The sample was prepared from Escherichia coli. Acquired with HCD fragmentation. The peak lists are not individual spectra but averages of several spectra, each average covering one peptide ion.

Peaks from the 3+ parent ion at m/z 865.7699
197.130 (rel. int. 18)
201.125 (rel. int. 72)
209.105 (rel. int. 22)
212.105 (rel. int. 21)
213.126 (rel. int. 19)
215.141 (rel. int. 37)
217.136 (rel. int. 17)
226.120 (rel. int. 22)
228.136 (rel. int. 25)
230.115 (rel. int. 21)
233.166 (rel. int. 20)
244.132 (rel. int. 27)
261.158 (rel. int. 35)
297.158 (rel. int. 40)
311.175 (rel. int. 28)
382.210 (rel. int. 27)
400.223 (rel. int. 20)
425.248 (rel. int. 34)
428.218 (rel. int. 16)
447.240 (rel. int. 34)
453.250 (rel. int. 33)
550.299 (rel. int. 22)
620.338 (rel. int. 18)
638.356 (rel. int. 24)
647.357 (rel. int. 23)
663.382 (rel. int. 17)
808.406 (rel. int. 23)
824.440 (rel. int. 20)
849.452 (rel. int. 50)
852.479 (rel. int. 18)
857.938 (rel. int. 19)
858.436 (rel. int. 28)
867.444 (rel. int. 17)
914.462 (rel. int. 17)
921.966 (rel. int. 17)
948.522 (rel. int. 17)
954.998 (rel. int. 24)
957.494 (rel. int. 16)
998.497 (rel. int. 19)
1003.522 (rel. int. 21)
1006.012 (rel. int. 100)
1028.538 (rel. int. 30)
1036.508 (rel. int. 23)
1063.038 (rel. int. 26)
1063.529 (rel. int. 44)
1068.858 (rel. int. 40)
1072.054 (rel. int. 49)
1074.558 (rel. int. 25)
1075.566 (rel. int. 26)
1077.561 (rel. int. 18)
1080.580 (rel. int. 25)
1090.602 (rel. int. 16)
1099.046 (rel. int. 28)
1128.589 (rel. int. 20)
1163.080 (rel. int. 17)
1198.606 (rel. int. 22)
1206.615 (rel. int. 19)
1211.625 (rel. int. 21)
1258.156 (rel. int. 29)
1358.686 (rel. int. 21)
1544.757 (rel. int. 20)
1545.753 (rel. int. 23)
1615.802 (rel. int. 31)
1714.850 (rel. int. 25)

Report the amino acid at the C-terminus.
That is lysine (K).

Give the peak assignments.
261.158 (y3), 447.240 (y4), 647.357 (y6), 1003.522 (y9), 1074.558 (y10), 1211.625 (y11), 1358.686 (y12), 1544.757 (y14), 1615.802 (y15), 808.406 (y15++), 1714.850 (y16), 857.938 (y16++), 921.966 (y17++), 957.494 (y18++), 1006.012 (y19++), 1063.038 (y20++), 201.125 (b2), 400.223 (b5), 244.132 (y3-NH3), 858.436 (y8-NH3), 311.175 (b4-H2O), 382.210 (b5-H2O), 453.250 (b6-H2O), 209.105 (internal-HA), 212.105 (internal-NP), 228.136 (internal-QV), 297.158 (internal-PAQ), 428.218 (internal-AQID), 1063.529 (y20++ iso1), 1075.566 (y10 iso1), 1545.753 (y14 iso1)

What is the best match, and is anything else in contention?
{"SLAGAANPAQVAADFHAQIDSIWGGK": "99%"}